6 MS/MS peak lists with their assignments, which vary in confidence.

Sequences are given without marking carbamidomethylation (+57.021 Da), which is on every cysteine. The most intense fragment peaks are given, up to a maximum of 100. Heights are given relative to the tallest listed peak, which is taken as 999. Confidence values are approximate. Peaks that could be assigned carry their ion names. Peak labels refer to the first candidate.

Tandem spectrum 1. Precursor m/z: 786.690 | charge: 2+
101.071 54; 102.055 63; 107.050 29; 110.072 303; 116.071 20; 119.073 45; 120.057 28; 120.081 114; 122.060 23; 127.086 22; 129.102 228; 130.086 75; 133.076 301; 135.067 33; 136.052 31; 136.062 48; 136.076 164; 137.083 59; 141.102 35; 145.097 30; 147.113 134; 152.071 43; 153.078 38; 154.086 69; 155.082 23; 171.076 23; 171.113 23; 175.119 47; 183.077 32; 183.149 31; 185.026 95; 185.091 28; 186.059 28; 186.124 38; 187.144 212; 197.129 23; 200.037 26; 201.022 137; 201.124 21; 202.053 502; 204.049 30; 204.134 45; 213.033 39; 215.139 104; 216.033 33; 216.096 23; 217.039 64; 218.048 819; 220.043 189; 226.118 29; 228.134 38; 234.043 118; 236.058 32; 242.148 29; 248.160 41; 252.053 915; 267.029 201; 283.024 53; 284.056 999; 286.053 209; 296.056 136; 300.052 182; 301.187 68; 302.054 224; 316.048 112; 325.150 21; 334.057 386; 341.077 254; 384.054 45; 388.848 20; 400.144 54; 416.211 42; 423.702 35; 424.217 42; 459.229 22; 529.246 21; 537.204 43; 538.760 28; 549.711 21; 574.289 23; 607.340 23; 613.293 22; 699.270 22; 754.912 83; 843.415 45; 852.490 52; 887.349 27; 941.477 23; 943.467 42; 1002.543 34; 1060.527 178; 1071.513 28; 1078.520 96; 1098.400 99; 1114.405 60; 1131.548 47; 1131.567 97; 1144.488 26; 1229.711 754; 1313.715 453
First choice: unknown

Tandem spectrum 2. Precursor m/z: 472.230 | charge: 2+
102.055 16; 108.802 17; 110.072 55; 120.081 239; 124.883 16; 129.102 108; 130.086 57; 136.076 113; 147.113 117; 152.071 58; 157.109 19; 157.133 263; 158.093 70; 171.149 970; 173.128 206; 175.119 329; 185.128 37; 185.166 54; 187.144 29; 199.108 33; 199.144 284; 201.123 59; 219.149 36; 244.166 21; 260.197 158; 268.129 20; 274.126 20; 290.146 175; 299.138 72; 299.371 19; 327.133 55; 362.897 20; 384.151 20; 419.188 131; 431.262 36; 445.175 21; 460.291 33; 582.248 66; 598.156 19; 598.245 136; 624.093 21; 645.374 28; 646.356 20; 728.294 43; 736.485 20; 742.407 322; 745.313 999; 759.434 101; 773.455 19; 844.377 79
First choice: no reliable match

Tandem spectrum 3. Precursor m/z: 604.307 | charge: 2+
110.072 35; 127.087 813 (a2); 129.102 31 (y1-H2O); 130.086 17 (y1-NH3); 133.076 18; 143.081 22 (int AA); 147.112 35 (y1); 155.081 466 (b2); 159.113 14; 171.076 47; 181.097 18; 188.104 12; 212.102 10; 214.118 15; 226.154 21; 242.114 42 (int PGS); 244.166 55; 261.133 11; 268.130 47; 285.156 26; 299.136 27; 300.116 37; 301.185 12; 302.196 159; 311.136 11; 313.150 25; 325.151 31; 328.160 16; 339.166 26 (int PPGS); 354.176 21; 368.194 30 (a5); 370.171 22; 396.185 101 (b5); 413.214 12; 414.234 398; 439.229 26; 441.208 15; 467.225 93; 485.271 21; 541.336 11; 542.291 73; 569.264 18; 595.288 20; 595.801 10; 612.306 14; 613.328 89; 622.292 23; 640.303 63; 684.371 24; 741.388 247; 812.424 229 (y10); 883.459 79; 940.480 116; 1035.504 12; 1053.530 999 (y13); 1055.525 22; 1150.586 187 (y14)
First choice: GPPGSSGAAGPPGAK
Assignment confidence: very low

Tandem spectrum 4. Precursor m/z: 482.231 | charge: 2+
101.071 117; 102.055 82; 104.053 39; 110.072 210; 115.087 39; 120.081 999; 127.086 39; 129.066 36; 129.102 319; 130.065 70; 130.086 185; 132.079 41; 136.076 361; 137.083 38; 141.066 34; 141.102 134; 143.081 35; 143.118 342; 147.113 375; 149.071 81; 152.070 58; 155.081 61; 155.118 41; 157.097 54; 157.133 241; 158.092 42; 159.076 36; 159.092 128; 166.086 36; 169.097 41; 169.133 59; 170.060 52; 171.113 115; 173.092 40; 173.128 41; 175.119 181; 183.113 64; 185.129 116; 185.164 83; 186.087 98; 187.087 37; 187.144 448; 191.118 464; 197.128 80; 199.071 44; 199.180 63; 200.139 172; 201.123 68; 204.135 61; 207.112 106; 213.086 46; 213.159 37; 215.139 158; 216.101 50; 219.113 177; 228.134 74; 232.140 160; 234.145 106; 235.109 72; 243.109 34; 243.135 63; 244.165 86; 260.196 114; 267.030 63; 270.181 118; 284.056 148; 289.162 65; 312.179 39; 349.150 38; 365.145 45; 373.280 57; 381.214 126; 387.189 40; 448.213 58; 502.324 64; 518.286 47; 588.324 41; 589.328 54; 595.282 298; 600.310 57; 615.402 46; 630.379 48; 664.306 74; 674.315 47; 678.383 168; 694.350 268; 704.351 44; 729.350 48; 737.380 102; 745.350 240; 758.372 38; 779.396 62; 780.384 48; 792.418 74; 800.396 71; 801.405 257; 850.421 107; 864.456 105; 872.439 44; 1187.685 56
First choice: no reliable match

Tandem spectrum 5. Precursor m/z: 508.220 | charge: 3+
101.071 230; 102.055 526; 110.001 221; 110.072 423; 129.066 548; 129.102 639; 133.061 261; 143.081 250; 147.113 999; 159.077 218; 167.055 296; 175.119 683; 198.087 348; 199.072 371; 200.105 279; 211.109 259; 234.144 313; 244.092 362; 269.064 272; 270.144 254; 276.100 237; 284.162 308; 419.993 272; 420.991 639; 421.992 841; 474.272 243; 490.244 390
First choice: unknown

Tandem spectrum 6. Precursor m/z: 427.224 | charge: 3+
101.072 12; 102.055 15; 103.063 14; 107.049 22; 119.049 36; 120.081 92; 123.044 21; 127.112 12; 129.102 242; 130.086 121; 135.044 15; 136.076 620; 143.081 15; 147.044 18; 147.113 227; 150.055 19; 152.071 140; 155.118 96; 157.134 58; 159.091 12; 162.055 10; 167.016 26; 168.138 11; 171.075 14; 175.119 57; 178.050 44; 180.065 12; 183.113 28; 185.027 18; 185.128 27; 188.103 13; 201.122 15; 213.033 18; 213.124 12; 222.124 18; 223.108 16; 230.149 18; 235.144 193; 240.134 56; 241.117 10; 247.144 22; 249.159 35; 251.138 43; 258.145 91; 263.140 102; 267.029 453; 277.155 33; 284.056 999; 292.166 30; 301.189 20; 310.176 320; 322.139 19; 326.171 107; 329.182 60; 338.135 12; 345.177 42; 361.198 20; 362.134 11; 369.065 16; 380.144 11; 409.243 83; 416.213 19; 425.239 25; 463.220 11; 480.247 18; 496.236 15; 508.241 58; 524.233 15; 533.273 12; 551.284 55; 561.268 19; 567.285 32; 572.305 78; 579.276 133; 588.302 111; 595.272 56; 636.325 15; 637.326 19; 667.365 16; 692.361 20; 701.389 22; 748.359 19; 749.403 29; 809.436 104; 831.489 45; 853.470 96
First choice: no reliable match

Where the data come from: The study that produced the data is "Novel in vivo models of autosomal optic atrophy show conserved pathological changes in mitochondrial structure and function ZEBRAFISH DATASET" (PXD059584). Species of origin: Danio rerio. The sample was digested using trypsin. Acquired on Q Exactive. Fragments with a clear isotope pattern were recalculated as singly charged ions.